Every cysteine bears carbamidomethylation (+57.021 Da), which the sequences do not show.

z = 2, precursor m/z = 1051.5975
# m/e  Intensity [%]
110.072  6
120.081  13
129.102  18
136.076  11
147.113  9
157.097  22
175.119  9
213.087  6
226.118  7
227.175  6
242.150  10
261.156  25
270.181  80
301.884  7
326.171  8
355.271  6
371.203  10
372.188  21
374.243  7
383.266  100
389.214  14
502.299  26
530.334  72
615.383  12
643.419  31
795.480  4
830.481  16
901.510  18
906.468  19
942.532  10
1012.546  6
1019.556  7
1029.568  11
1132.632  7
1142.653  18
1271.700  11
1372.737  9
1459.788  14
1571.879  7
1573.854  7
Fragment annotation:
147.113	y1+ +K
261.156	y2+ +N
389.214	y3+ +Q
502.299	y4+ +L
615.383	y5+ +I
830.481	y7+ +SQ
901.510	y8+ +A
1029.568	y9+ +Q
1142.653	y10+ +L
1271.700	y11+ +E
1372.737	y12+ +T
1459.788	y13+ +S
157.097	b1+ +[+43.0058]-L
270.181	b2+ +L
383.266	b3+ +L
530.334	b4+ +F
643.419	b5+ +L
371.203	y3-H2O+
372.188	y3-NH3+
1012.546	y9-NH3+
942.532	b8-H2O+
129.102	a1+
355.271	a3+
227.175	int(LL)
242.150	int(LQ)
374.243	int(LLF)
120.081	immonium F
Candidates:
1) [+43.0058]-LLLFLSTELQASQILQNK, probability 99%
Modified residues: carbamylation on the N-terminus | Chemical formula: C95H160N24O29 | Calculated mass: 2101.1783 Da | Precursor error: +1.0 ppm | Intensity explained: 85% | Bond coverage: 16 of 17 | Measured neutral mass: 2101.180 Da | Order not fixed by the main ion series: S12-Q13

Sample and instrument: Species of origin: Homo sapiens. The proteins had been digested by trypsin. Fragmented using HCD.